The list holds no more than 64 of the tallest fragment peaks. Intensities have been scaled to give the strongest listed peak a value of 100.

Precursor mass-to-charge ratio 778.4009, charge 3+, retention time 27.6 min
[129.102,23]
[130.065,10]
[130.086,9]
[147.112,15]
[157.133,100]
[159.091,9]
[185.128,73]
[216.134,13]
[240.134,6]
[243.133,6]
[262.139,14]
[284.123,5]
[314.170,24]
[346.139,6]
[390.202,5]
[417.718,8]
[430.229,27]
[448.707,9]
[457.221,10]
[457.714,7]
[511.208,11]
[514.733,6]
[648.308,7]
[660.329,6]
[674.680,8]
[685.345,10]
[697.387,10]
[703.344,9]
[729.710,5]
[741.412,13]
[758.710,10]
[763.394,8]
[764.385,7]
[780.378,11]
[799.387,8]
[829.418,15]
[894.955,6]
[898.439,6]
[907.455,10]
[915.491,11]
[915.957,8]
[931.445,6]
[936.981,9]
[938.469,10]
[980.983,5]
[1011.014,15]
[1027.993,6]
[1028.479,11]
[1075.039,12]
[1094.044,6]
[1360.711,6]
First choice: ALEFSKPAAWQNNLPLTPADK and a sodium ion in place of a proton (+21.982 Da), position not fixed by the fragments
Chance of being right: 40%
Lower-ranked matches: none of these [60%]
Measured neutral mass: 2332.181 Da
Peak labels: {"157.133": "a2", "185.128": "b2", "430.229": "y8-NH3++", "314.170": "b3", "129.102": "y1-H2O", "829.418": "y15++", "147.112": "y1", "216.134": "SK internal", "1075.039": "y19++", "915.491": "b9", "457.221": "AAWQ internal", "130.086": "y1-NH3", "936.981": "y17++", "159.091": "Imm-W", "763.394": "y7", "1094.044": "b20++", "243.133": "LE internal", "240.134": "PAA internal", "390.202": "LEF internal", "284.123": "y2"}

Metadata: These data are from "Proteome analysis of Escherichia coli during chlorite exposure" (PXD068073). The sample comes from Escherichia coli. Proteolysis was carried out with trypsin. Instrument used: Orbitrap Astral.